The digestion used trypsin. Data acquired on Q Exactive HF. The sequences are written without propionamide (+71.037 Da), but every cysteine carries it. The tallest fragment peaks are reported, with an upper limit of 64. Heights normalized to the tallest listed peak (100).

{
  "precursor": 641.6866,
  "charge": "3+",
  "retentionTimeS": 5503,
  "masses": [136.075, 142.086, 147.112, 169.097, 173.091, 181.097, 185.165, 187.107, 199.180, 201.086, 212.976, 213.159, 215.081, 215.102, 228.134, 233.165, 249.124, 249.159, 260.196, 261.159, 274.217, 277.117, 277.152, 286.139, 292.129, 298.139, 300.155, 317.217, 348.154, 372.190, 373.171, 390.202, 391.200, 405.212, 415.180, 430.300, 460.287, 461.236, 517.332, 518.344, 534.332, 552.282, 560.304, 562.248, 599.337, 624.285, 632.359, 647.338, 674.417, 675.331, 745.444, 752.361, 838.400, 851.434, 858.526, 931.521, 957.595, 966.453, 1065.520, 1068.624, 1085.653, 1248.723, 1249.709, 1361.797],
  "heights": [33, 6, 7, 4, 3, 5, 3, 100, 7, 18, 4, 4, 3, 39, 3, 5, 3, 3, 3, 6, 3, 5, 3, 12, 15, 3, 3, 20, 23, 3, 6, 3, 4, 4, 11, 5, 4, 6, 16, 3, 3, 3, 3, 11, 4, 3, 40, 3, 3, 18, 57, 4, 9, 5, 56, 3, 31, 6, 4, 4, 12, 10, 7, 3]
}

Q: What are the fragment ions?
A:
mz,ion
147.112,y1 +K
260.196,y2 +L
317.217,y3 +G
430.300,y4 +I
517.332,y5 +S
632.359,y6 +D
745.444,y7 +L
858.526,y8 +L
957.595,y9 +V
1085.653,y10 +Q
1248.723,y11 +Y
1361.797,y12 +L
215.102,b2 +DV
286.139,b3 +A
415.180,b4 +E
562.248,b5 +F
675.331,b6 +L
838.400,b7 +Y
966.453,b8 +Q
1065.520,b9 +V
1068.624,y10-NH3
187.107,a2
647.338,a6
173.091,int AE-CO
185.165,int VL-CO
201.086,int AE
213.159,int VL
228.134,int QV
233.165,int FL-CO
249.124,int EF-CO
249.159,int LY-CO
261.159,int FL
277.117,int EF
277.152,int LY
292.129,int YQ
300.155,int VAE
372.190,int EFL-H2O
373.171,int DSIG
390.202,int EFL
405.212,int LYQ
461.236,int AEFL
552.282,int FLYQ
136.075,Imm-Y

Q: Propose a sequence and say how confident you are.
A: DVAEFLYQVLLDSIGLK - confident
Likely co-fragmented peptide: TM[+15.9949]VEFLEQGEATLSVVR, 3+, precursor 642.33. Ions: b3 348.154, y4 460.287, y6 674.417, y9 931.521